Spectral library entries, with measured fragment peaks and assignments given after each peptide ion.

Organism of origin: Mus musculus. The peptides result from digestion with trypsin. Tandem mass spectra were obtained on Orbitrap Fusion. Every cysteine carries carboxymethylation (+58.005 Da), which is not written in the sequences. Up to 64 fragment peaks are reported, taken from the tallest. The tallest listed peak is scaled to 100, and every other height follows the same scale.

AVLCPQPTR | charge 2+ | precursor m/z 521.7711
115.087 = 1
129.103 = 1
134.028 = 2
143.119 = 39 = a2
171.114 = 34 = b2
175.120 = 5 = y1
183.114 = 1
185.166 = 2 = int. VL-28
198.125 = 1 = int. PQ-28
213.161 = 2 = int. VL
226.120 = 8 = int. PQ
233.060 = 1
239.177 = 5
241.119 = 1
247.113 = 19 = int. LC-28
266.189 = 1 = b3-18
275.108 = 8 = int. LC
284.199 = 17 = b3
287.108 = 1
291.158 = 2 = y5-17^2+
299.671 = 30 = y5^2+
332.130 = 2
356.196 = 5 = y3-17
369.126 = 1
373.222 = 20 = y3
380.179 = 3 = y6^2+
402.171 = 2
417.220 = 2 = a4
445.216 = 2 = b4
471.917 = 3
472.250 = 5
472.584 = 1
484.258 = 2 = y4-17
501.282 = 3 = y4
581.310 = 3 = y5-17
598.335 = 100 = y5
741.341 = 2 = y6-18
742.331 = 1 = y6-17
759.350 = 48 = y6
872.434 = 58 = y7
Chance of being right: 99%

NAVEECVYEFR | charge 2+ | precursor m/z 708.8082
129.103 = 12
136.076 = 13 = imm Y
141.066 = 7
147.113 = 9
158.093 = 22 = a2
171.113 = 13
173.499 = 5
175.120 = 15 = y1
186.089 = 23 = b2
194.083 = 10
195.078 = 16
199.110 = 8
201.124 = 7
213.088 = 28
215.141 = 6
226.120 = 5
261.127 = 6
268.131 = 10 = b3-17
285.158 = 19 = b3
294.184 = 7
299.174 = 9
314.152 = 6
322.190 = 11 = y2
379.201 = 6
390.169 = 9
395.230 = 6
402.214 = 6
420.223 = 9
429.228 = 7
429.733 = 8
459.234 = 7
461.204 = 6
462.213 = 7
471.234 = 6
482.648 = 6
489.245 = 21
614.302 = 15 = y4
641.348 = 5
659.354 = 15
659.872 = 8
660.366 = 17
668.383 = 83
668.885 = 100
690.379 = 8
695.314 = 6
713.371 = 10 = y5
760.392 = 10
761.406 = 7
769.353 = 5
770.385 = 6
827.438 = 6
839.439 = 8
855.433 = 6
857.452 = 19
874.383 = 23 = y6
875.399 = 8
876.448 = 9
1003.430 = 28 = y7
1004.456 = 12
1009.462 = 6
1114.464 = 10 = y8-18
1132.473 = 67 = y8
1231.537 = 20 = y9
1232.557 = 16
Chance of being right: 99%

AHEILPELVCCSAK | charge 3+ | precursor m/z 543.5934
136.076 = 10
147.114 = 15 = y1
149.141 = 12
149.149 = 8
149.180 = 7
157.135 = 10
175.120 = 9
185.166 = 8
187.109 = 5
199.109 = 14 = int. PE-28
199.181 = 13 = int. IL-28
201.125 = 24 = y2-17
209.105 = 17 = b2
215.141 = 11 = int. EI-28
218.151 = 8 = y2
227.104 = 22 = int. PE
227.176 = 8 = int. IL
229.119 = 6
243.136 = 15 = int. EI
267.114 = 9 = int. HE
281.098 = 15
288.205 = 7
295.113 = 9
305.185 = 19 = y3
309.093 = 11
331.188 = 7 = b6^2+
338.149 = 44 = b3
363.646 = 5 = y6^2+
407.208 = 16
408.206 = 8
423.236 = 10 = a4
446.266 = 9
451.234 = 67 = b4
463.098 = 5
466.200 = 17 = y4
488.239 = 9
512.286 = 7
533.238 = 9 = y9^2+
536.326 = 13 = a5
546.295 = 8
564.221 = 5
564.320 = 100 = b5
572.298 = 12
593.345 = 6
627.217 = 83 = y5
677.337 = 9
678.362 = 11
680.369 = 13
693.966 = 5
698.382 = 9
726.287 = 71 = y6
746.409 = 5
772.409 = 11 = b7-18
790.418 = 40 = b7
793.454 = 15
839.372 = 41 = y7
843.457 = 9
845.451 = 12
859.471 = 7
903.498 = 13 = b8
904.514 = 6
950.399 = 10 = y8-18
968.419 = 15 = y8
969.409 = 6
Chance of being right: 99%